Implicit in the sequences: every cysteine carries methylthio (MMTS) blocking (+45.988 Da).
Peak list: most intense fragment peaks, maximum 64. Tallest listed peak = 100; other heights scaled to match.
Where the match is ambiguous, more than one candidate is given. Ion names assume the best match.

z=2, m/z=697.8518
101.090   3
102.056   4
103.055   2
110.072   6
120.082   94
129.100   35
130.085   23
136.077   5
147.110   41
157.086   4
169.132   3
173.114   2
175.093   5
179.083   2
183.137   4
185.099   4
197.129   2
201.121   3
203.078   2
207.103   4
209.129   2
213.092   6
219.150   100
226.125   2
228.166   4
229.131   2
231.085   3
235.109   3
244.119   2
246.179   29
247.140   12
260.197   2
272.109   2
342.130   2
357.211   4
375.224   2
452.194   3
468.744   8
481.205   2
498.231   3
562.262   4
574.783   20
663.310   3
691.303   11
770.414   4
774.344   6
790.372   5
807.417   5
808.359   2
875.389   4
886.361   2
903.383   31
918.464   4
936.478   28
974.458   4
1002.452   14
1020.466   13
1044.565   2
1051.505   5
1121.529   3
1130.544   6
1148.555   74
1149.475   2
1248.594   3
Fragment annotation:
mz,ion
147.110,y1 +K
246.179,y2 +V
375.224,y3 +E
936.478,y7
468.744,y7 2+
1051.505,y8 +D
1148.555,y9 +P
574.783,y9 2+
247.140,b2 +FV
1020.466,b8
1248.594,b10 +EV
130.085,y1-NH3
357.211,y3-H2O
918.464,y7-H2O
1130.544,y9-H2O
229.131,b2-H2O
1002.452,b8-H2O
219.150,a2
169.132,VP-CO internal
197.129,VP internal
342.130,PDE internal
498.231,PDER internal
562.262,ERFE internal
774.344,PDERFE internal
102.056,imm(E)
120.082,imm(F)
Proposed peptide: FVPDERFEEVK [near certain, 99%]
Modified residues: none | Molecular formula: C64H95N15O20 | Precursor error: +0.9 ppm | Intensity explained: 73% | Cleavages seen: 6 of 10

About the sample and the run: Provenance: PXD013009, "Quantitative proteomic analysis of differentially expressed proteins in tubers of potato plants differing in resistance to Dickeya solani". Sampled organism(s): Solanum tuberosum. Sample conditions: material: tuber tissue. The protease here was trypsin. Tandem mass spectra were obtained on Q Exactive.